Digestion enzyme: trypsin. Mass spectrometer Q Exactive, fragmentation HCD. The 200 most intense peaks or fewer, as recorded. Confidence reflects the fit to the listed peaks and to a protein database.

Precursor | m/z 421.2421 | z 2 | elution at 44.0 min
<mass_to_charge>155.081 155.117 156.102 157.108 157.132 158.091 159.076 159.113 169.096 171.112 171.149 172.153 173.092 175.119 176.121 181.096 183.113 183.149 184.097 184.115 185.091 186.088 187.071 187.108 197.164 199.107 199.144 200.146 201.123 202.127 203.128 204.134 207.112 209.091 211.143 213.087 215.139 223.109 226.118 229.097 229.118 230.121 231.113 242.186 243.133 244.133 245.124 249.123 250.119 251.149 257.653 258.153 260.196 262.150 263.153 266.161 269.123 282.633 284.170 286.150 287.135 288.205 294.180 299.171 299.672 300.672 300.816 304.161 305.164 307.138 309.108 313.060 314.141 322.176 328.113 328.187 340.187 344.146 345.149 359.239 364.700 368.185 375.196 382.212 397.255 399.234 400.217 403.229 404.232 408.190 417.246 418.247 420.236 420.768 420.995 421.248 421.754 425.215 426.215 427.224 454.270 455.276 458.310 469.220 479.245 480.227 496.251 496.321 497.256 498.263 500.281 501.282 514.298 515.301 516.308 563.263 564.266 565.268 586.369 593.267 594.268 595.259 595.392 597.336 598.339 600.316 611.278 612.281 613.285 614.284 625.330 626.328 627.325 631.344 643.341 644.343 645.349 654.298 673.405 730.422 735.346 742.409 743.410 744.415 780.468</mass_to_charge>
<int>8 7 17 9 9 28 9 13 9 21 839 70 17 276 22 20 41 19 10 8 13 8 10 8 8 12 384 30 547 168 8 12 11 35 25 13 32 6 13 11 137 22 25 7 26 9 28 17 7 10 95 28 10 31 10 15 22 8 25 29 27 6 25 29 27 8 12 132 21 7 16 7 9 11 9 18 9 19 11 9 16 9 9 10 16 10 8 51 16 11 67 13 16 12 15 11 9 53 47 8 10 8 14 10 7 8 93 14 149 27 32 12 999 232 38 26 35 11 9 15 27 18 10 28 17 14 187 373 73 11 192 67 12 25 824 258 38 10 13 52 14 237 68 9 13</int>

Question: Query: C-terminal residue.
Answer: R, arginine.

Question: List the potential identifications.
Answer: VVEPLER (confidence 99%)

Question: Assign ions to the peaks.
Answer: 157.108 y1-H2O, 158.091 y1-NH3, 171.149 a2, 172.153 a2 isotope, 175.119 y1, 176.121 y1 isotope, 183.149 internal PL-CO, 199.144 b2, 200.146 b2 isotope, 201.123 internal VE-CO, 202.127 internal VE-CO isotope, 203.128 internal VE-CO 2nd isotope, 211.143 internal PL, 215.139 internal LE-CO, 229.118 internal VE, 230.121 internal VE isotope, 243.133 internal LE, 257.653 y4++, 258.153 y4++ isotope, 286.150 y2-H2O, 287.135 y2-NH3, 304.161 y2, 305.164 y2 isotope, 322.176 y5++, 328.187 b3, 340.187 internal EPL, 399.234 y3-H2O, 400.217 y3-NH3, 417.246 y3, 418.247 y3 isotope, 514.298 y4, 515.301 y4 isotope, 516.308 y4 2nd isotope, 625.330 y5-H2O, 626.328 y5-H2O isotope, 643.341 y5, 644.343 y5 isotope, 645.349 y5 2nd isotope, 742.409 y6, 743.410 y6 isotope, 744.415 y6 2nd isotope

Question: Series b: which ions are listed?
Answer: b2 and b3.

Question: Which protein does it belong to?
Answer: DNA-directed RNA polymerase subunit alpha (rpoA, O66483), residues 24 to 30.

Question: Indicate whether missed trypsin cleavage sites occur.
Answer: Missed sites: 0.

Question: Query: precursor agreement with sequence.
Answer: Computed m/z 421.2425, giving -1.0 ppm error.